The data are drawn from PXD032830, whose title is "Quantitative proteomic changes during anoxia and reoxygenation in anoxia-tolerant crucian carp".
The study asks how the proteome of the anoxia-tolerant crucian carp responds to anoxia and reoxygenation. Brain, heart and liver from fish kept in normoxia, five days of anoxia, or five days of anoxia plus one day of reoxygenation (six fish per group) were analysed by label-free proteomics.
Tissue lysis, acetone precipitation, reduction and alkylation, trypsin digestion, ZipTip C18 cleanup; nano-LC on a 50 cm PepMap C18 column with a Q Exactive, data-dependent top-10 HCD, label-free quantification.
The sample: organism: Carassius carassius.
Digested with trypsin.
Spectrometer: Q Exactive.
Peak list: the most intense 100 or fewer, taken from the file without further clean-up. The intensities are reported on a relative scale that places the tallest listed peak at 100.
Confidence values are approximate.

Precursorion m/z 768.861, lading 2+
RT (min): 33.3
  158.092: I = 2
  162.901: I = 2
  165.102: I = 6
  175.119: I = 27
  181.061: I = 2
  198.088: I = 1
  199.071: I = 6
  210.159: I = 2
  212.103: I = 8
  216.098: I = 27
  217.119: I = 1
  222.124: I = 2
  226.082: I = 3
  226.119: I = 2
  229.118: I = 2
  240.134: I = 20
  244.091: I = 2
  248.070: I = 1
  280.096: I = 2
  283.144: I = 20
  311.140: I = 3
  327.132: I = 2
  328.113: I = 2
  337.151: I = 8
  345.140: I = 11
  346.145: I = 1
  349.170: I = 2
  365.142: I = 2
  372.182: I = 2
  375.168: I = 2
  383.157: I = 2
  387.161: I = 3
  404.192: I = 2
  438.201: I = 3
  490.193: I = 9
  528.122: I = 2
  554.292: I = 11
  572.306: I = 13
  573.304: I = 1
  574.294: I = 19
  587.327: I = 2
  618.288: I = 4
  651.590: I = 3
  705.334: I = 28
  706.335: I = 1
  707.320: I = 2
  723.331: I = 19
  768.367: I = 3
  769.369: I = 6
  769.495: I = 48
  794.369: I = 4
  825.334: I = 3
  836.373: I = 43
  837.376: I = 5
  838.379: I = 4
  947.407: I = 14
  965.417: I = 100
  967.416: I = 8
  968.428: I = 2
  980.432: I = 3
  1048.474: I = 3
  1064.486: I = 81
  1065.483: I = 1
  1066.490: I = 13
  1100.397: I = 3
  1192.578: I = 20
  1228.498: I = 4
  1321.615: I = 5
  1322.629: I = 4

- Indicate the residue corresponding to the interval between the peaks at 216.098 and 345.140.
  The residue matching the gap of 129.042 is glutamate (E), residue mass 129.043.

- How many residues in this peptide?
  The peptide is 13 residues long.

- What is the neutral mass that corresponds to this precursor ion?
  Evaluating 2 × (m/z − 1.00728) gives 1535.707 Da.

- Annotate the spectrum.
  - y1-NH3, 158.09
- y1, 175.12
- b2-H2O, 198.09
- b2-NH3, 199.07
- b2, 216.10
- int(NE-H2O), 226.08
- int(VE), 229.12
- int(NE), 244.09
- b3-H2O, 327.13
- b3-NH3, 328.11
- b3, 345.14
- b3 iso1, 346.15
- y3-NH3, 387.16
- y3, 404.19
- b5-H2O, 554.29
- b5, 572.31
- b5 iso1, 573.30
- y5, 574.29
- y6, 705.33
- y6 iso1, 706.34
- y7, 836.37
- y7 iso1, 837.38
- y7 iso2, 838.38
- y8-H2O, 947.41
- y8, 965.42
- y9, 1064.49
- y9 iso1, 1065.48
- y10, 1192.58
- y11, 1321.62
- y11 iso1, 1322.63

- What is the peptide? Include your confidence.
  TNEKVEMMGLNDR - 0.99

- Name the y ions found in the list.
  y1, y3, y5, y6, y7, y8, y9, y10 and y11.

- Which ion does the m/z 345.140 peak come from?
  It is b3 at m/z 345.140: the first 3 residues (TNE), charge 1+.

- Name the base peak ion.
  The ion y8 accounts for m/z 965.417: the last 8 residues (EMMGLNDR), charge 1+.